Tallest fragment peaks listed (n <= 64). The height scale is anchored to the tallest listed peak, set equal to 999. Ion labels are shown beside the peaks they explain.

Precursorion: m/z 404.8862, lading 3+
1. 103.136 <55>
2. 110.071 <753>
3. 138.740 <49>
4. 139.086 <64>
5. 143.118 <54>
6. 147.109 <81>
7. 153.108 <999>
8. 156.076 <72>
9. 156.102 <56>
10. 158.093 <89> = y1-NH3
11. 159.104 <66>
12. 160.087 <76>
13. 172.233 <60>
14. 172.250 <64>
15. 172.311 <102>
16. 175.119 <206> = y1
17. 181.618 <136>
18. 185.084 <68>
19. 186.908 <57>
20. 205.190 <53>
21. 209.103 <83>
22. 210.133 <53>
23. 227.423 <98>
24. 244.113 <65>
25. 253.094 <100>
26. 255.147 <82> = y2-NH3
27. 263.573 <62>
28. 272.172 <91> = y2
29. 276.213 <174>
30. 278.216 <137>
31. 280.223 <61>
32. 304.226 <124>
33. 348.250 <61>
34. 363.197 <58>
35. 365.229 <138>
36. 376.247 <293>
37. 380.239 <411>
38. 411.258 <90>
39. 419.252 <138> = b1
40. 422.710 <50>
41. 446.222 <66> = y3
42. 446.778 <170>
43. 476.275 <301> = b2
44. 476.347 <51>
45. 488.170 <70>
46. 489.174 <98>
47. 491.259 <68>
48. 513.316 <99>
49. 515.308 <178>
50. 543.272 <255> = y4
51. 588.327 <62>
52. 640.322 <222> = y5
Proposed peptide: (+304.21)-NGPPPC(+71.04)PR, 0.90
Molecular formula: C45[13C]7H85N16[15N]O14S | Monoisotopic mass: 1211.6388 Da | Protein's organism: Capra hircus | Neutral mass: 1211.637 Da

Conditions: Organism of origin: Capra hircus. Sample details: strain: Anhui white goat; material: ovary; itraq mix: prepubertal and pubertal ovaries. The digest was prepared with trypsin. Note that the instrument was Q Exactive HF.